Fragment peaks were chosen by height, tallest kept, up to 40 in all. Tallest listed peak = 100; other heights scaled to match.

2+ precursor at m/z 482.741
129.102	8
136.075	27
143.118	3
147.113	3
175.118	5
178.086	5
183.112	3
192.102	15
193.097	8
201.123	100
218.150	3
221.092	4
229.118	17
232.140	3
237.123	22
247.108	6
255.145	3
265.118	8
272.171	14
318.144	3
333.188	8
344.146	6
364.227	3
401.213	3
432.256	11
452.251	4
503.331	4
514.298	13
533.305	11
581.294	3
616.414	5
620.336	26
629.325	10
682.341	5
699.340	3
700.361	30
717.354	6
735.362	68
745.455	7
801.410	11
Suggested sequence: YTADLEPR (0.99)
PTMs: none; Elemental formula: C42H65N11O15; Calculated monoisotopic mass: 963.4662 Da; Share of listed intensity explained: 31%; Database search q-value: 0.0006; Observed mass: 963.467 Da
Identified fragments: y6 at 700.361 | immonium Y at 136.075 | a2 at 237.123 | y2 at 272.171 | y4 at 514.298 | y7 at 801.410 | y5 at 629.325 | b2 at 265.118 | b2-H2O at 247.108 | y1 at 175.118 | y2-NH3 at 255.145 | y3 at 401.213 | b3-H2O at 318.144

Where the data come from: Recorded for this sample: material: cell lysate; treatment: vehicle (DMSO); time: 4 h. Digestion enzyme: trypsin. The spectra were recorded on Orbitrap Fusion.